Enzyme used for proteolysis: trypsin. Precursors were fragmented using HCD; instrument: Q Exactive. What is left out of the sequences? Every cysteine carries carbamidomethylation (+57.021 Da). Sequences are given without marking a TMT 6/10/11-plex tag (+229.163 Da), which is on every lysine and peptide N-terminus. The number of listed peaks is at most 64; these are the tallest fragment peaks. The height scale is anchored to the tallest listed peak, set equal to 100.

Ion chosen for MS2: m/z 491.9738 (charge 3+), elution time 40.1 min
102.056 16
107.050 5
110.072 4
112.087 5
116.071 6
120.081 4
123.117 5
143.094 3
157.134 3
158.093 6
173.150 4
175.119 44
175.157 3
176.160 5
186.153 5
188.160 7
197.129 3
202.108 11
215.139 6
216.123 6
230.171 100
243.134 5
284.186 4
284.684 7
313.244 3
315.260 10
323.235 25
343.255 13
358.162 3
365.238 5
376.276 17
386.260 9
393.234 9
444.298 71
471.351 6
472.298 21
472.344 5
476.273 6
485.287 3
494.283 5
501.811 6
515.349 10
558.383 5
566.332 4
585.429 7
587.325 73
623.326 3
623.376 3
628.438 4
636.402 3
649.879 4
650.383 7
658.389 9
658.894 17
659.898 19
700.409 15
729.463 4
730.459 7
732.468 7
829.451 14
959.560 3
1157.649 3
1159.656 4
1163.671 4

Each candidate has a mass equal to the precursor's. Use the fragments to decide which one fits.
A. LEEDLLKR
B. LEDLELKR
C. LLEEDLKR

The answer is B. Matching the b and y ions to the spectrum gives 7 for A, 10 for B and 5 for C.

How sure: 0.99
Peaks accounted for:
* 175.119 = y1
* 323.235 = y3++
* 444.298 = y5++
* 501.811 = y6++
* 566.332 = y7++
* 343.255 = b1
* 472.298 = b2
* 587.325 = b3
* 700.409 = b4
* 829.451 = b5
* 158.093 = y1-NH3
* 515.349 = y2-NH3
* 628.438 = y3-NH3
* 315.260 = a1
* 215.139 = internal-LE-CO
* 243.134 = internal-LE
* 358.162 = internal-EDL
* 471.351 = internal-LK
* 102.056 = imm(E)
* 112.087 = imm(R-NH3)
* 230.171 = cleaved tag